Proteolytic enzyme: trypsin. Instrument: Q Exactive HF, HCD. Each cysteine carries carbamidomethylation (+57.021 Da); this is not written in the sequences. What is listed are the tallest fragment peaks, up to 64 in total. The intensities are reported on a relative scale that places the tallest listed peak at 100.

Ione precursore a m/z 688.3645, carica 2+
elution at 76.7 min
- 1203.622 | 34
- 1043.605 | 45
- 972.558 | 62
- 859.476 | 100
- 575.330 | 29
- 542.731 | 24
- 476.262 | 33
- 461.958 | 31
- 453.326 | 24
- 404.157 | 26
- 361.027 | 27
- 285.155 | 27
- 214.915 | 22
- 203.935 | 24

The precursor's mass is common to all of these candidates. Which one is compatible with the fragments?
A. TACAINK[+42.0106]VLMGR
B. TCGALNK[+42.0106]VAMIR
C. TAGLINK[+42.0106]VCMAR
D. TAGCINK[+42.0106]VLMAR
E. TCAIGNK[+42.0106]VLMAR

Candidate A: TACAINK[+42.0106]VLMGR. Compare the matched b and y ions: 7 for A, 0 for B, 1 for C, 1 for D and 1 for E.

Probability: 0.99
Annotation: int NK[+42.0106] 285.155, b4+ 404.157, y4+ 476.262, y5+ 575.330, y7+ 859.476, y8+ 972.558, y9+ 1043.605, y10+ 1203.622